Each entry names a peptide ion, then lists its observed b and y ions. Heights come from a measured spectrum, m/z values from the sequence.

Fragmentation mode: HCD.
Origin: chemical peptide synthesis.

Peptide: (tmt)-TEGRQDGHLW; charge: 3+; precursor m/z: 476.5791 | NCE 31
205.097 12 y1
318.181 5 y2
337.195 1 b4²⁺
458.738 15 b6²⁺
460.260 4 b2
484.738 1 y8²⁺
487.249 24 b7²⁺
555.778 100 b8²⁺
612.320 14 b9²⁺
973.490 2 b7

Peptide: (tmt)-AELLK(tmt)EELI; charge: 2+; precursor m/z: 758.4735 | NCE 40
132.102 2 y1
245.186 2 y2
301.207 44 b1
430.250 100 b2
487.310 5 y6²⁺
507.342 30 b5²⁺
543.334 82 b3
571.863 51 b6²⁺
636.384 98 b7²⁺
656.418 60 b4
692.926 22 b8²⁺
860.529 33 y5
973.613 18 y6
1086.697 17 y7
1142.719 2 b6
1215.740 10 y8
1271.761 2 b7

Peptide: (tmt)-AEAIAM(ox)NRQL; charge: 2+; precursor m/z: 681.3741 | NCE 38
132.102 2 y1
260.160 8 y2
301.207 42 b1
416.262 7 y3
430.250 56 b2
501.287 66 b3
530.305 20 y4
551.797 30 b8²⁺
614.371 100 b4
615.827 12 b9²⁺
677.340 2 y5
685.408 85 b5
748.377 8 y6
832.444 9 b6
861.461 4 y7
932.498 10 y8
946.487 4 b7
1061.541 7 y9

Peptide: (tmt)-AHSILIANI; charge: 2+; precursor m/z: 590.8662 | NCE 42
132.102 5 y1
246.145 11 y2
301.207 18 b1
317.182 1 y3
319.695 77 b4²⁺
376.237 49 b5²⁺
432.779 2 b6²⁺
438.266 36 b2
525.298 100 b3
638.382 86 b4
751.466 59 b5
864.550 7 b6
935.588 2 b7

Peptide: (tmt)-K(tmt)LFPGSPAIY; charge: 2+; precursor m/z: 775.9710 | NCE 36
182.081 3 y1
295.165 8 y2
463.255 6 y4
501.331 21 b5²⁺
544.847 79 b6²⁺
587.428 22 b1
593.373 9 b7²⁺
628.892 100 b8²⁺
685.434 9 b9²⁺
700.512 21 b2
704.361 4 y7
847.581 41 b3
944.633 1 b4
1001.655 10 b5
1088.687 26 b6
1185.740 1 b7
1256.777 11 b8

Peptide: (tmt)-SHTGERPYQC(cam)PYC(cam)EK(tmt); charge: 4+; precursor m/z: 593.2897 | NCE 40
227.634 9 b2²⁺
278.158 8 b3²⁺
317.202 10 b1
333.178 2 y3²⁺
376.276 71 y1
386.535 4 b8³⁺
429.221 22 b9³⁺
449.241 13 b6²⁺
454.261 17 b2
505.318 56 y2
543.252 3 y6²⁺
555.309 3 b3
579.299 27 b8²⁺
643.328 79 b9²⁺
665.349 100 y3
723.343 34 b10²⁺
741.373 8 b5
771.870 4 b11²⁺
828.412 19 y4
853.401 3 b12²⁺
925.465 13 y5

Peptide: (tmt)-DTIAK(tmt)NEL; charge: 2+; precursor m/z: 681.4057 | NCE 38
345.197 100 b1
375.187 1 y3
446.245 58 b2
494.316 44 b5²⁺
551.337 37 b6²⁺
559.329 45 b3
615.858 74 b7²⁺
630.366 36 b4
732.445 21 y4
803.482 35 y5
916.567 13 y6
1017.614 23 y7

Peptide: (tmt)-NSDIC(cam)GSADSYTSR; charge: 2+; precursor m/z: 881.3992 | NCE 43
175.119 44 y1
262.151 13 y2
344.213 30 b1
363.199 7 y3
431.245 11 b2
526.262 6 y4
546.272 100 b3
613.294 76 y5
659.356 22 b4
728.321 4 y6
799.358 2 y7
819.387 10 b5
876.408 7 b6
886.390 2 y8
943.412 5 y9
963.440 4 b7
1034.477 2 b8
1103.442 4 y10
1149.504 7 b9
1216.526 8 y11
1236.536 1 b10
1418.585 1 y13

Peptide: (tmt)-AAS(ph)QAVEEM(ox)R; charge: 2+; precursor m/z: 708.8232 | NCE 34
175.119 82 y1
301.207 100 b1
322.154 68 y2
372.244 76 b2
451.197 34 y3
539.243 4 b3
580.240 24 y4
667.301 11 b4
679.308 13 y5
738.339 41 b5
750.345 15 y6
837.407 37 b6
878.404 24 y7
966.450 26 b7
1095.492 31 b8